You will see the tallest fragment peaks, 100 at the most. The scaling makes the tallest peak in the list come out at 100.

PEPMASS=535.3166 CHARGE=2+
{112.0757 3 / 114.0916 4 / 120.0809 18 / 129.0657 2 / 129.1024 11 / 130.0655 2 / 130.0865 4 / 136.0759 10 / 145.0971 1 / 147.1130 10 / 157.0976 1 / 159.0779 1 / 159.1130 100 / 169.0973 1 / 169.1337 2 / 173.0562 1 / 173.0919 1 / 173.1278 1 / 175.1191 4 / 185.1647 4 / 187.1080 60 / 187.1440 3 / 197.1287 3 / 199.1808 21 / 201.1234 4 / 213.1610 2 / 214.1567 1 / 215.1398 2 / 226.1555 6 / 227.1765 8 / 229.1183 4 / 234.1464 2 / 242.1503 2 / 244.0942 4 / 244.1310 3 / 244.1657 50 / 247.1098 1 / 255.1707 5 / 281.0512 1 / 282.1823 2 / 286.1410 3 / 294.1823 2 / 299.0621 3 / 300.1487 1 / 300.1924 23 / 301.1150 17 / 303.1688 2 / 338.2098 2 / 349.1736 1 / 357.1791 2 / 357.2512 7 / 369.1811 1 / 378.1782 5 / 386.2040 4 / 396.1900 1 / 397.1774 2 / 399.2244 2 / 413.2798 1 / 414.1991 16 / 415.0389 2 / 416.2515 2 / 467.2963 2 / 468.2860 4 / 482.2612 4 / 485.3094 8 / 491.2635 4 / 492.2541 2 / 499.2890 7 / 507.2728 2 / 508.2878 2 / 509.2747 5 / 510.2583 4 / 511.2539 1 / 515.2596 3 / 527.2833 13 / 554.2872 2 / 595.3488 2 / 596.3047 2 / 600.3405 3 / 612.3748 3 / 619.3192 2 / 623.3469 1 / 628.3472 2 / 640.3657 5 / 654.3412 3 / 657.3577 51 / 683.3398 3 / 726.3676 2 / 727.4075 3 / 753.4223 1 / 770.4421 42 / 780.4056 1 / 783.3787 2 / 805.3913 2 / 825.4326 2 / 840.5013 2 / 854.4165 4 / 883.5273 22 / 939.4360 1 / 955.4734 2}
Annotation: [(147.1130, "y1 +K"), (244.1657, "y2 +P"), (357.2512, "y3 +L"), (485.3094, "y4 +Q"), (600.3405, "y5 +D"), (657.3577, "y6 +G"), (770.4421, "y7 +L"), (883.5273, "y8 +I"), (187.1080, "b2 +SV"), (300.1924, "b3 +I"), (413.2798, "b4 +L"), (129.1024, "y1-H2O"), (130.0865, "y1-NH3"), (226.1555, "y2-H2O"), (467.2963, "y4-H2O"), (468.2860, "y4-NH3"), (753.4223, "y7-NH3"), (169.0973, "b2-H2O"), (282.1823, "b3-H2O"), (159.1130, "a2"), (173.0562, "internal GD"), (185.1647, "internal VI-CO"), (199.1808, "internal IL-CO"), (213.1610, "internal VI"), (214.1567, "internal QL-CO"), (227.1765, "internal IL"), (242.1503, "internal QL"), (244.0942, "internal DQ"), (286.1410, "internal LGD"), (301.1150, "internal GDQ"), (357.1791, "internal DQL"), (399.2244, "internal ILGD"), (414.1991, "internal LGDQ")]
Interpretation: SVILGDQLPK
Match probability: 0.99
Not ruled out: none found
Theoretical neutral mass: 1068.6179 Da; Precursor mass error: +0.7 ppm; Observed mass: 1068.619 Da; Order not shown by the fragments: S1-V2
Further peaks fit a co-eluting peptide: VEIVLPNER, 2+, precursor 534.81. Ions: y1 175.1191, b2 229.1183, y4 515.2596, y5 628.3472, y6 727.4075, y7 840.5013

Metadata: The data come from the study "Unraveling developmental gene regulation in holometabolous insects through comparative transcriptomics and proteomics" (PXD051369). The specimen is from Bombyx mori. Conditions of this sample: material: whole animal; time: egg, freshly laid (white); stage: egg. Proteolytic enzyme: trypsin. MS2 spectra: HCD, acquired on Orbitrap Exploris 480.